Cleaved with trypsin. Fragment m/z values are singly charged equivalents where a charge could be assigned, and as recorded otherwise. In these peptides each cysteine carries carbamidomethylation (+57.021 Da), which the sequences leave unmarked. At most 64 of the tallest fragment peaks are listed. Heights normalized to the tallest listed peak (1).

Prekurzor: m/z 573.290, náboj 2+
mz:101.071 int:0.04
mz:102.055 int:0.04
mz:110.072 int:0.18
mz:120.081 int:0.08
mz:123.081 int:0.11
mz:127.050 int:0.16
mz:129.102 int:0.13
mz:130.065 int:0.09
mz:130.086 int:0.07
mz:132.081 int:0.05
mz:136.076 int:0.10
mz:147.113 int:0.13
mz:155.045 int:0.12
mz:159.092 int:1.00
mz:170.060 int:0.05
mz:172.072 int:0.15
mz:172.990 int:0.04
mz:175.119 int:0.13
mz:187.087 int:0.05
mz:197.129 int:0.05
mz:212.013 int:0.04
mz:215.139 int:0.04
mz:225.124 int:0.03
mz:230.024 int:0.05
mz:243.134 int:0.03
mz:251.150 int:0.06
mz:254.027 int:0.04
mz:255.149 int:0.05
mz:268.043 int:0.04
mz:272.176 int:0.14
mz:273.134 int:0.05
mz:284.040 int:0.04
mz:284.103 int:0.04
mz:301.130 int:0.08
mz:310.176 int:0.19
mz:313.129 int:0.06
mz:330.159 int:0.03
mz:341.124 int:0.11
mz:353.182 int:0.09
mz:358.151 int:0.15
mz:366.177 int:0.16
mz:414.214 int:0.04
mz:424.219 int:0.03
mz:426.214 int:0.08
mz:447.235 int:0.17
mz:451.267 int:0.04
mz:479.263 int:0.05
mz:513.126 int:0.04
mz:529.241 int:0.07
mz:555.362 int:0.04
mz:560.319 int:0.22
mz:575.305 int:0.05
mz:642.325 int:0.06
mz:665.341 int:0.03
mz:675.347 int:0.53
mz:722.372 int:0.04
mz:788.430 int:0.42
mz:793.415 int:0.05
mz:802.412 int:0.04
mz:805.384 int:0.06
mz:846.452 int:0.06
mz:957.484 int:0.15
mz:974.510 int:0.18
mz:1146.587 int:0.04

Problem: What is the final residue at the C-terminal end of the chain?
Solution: That is lysine (K).

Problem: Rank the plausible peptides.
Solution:
1) GNWLDLHYK | 99%

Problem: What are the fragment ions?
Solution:
- imm. W, 159.092
- y5, 675.347
- y6, 788.430
- y4, 560.319
- y2, 310.176
- y7, 974.510
- imm. H, 110.072
- y3, 447.235
- internal DLH, 366.177
- b2, 172.072
- y7-NH3, 957.484
- b3, 358.151
- y1-H2O, 129.102
- y1, 147.113
- b2-NH3, 155.045
- b3-NH3, 341.124
- imm. Y, 136.076
- internal NW, 301.130
- internal NWLD, 529.241
- y1-NH3, 130.086
- internal LH, 251.150
- internal NW-CO, 273.134
- internal LDLH, 479.263
- internal NWL, 414.214
- a3, 330.159